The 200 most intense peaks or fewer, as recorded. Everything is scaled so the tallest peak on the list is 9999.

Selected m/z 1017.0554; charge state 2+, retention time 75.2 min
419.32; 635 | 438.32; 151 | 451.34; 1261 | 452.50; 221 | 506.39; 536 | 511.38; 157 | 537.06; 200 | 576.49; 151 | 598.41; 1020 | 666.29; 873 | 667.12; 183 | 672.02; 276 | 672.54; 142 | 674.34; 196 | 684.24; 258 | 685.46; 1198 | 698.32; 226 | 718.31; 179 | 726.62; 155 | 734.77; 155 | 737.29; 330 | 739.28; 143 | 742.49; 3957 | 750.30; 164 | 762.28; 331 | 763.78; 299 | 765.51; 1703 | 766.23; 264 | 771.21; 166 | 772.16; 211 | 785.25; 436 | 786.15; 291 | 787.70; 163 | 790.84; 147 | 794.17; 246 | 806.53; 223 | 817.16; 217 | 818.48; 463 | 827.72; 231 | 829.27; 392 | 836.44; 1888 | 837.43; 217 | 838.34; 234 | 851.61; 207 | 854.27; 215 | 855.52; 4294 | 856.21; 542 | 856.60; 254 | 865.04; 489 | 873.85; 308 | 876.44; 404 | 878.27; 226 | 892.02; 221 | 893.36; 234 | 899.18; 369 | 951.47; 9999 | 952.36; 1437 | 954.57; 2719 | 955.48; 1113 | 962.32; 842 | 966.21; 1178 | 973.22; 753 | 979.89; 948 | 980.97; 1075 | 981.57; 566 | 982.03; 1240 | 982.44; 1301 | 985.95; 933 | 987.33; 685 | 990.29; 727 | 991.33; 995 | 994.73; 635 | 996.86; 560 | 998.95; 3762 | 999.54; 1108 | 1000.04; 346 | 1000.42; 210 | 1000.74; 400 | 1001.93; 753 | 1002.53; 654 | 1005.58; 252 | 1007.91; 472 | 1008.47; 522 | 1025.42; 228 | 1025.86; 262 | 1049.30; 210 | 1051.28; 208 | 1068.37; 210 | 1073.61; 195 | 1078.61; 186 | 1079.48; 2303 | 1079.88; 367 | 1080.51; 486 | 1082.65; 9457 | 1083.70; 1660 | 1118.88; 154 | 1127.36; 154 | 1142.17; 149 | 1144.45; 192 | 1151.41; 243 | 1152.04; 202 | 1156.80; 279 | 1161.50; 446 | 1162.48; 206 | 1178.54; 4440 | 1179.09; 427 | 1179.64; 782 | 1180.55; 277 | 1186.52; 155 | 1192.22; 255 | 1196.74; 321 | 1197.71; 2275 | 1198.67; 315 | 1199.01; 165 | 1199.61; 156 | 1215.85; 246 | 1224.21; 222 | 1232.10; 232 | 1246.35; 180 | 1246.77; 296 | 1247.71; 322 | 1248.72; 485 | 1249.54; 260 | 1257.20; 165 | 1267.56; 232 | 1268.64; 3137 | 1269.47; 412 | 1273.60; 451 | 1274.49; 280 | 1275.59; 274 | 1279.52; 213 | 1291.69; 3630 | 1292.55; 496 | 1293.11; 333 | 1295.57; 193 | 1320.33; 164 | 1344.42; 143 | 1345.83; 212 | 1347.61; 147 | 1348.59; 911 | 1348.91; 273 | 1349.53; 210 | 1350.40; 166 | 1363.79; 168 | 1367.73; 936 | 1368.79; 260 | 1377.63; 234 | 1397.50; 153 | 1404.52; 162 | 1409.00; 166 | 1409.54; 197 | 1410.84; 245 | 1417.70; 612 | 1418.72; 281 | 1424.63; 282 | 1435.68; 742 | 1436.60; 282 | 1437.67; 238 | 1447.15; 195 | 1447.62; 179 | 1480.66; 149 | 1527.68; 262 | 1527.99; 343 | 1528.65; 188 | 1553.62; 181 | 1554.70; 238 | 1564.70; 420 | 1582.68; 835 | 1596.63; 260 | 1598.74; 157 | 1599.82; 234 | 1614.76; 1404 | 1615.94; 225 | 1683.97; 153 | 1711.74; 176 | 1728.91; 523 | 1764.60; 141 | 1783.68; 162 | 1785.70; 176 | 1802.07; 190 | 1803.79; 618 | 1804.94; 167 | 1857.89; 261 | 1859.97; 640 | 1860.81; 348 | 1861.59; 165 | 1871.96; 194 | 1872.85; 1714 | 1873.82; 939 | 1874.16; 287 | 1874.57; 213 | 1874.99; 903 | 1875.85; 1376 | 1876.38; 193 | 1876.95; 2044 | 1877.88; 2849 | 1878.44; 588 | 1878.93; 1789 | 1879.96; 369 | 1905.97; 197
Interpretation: [TMTpro]-NSC[Carbamidomethyl]VADGAVLGSFK[TMTpro] (confidence 99%)
Mods: a TMTpro tag on the N-terminus, carbamidomethylation on C3 and a TMTpro tag on K14
Molecular formula: C76[13C]14H147N19[15N]4O27S
Mass error: +2.7 ppm
Matched intensity: 52%
Bond coverage: 13 of 13
Measured neutral mass: 2032.096 Da
Residues the ladder does not order: none
Interpreted peaks: 419.32 (b1), 451.34 (y1), 452.50 (y1 M+1), 506.39 (b2), 598.41 (y2), 666.29 (b3), 667.12 (b3 M+1), 685.46 (y3), 742.49 (y4), 765.51 (b4), 818.48 (b5-H2O), 836.44 (b5), 837.43 (b5 M+1), 855.52 (y5), 951.47 (b6), 952.36 (b6 M+1), 954.57 (y6), 955.48 (y6 M+1), 1008.47 (b7), 1079.48 (b8), 1082.65 (y8), 1083.70 (y8 M+1), 1161.50 (b9-NH3), 1162.48 (b9-NH3 M+1), 1178.54 (b9), 1197.71 (y9), 1198.67 (y9 M+1), 1268.64 (y10), 1269.47 (y10 M+1), 1273.60 (b10-H2O), 1274.49 (b10-H2O M+1), 1291.69 (b10), 1292.55 (b10 M+1), 1348.59 (b11), 1367.73 (y11), 1368.79 (y11 M+1), 1417.70 (b12-H2O), 1435.68 (b12), 1436.60 (b12 M+1), 1564.70 (b13-H2O), 1582.68 (b13), 1614.76 (y13), 1615.94 (y13 M+1)

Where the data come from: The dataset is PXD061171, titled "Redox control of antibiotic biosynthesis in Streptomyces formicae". Taxonomy: Streptomyces formicae. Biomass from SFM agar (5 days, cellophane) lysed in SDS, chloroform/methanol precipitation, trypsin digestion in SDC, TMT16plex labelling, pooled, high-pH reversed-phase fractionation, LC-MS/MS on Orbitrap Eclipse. The proteins were cleaved with trypsin. Fragment spectra were generated by CID and measured on Orbitrap Eclipse. Low-resolution MS/MS; allow 0.5 m/z on fragment masses.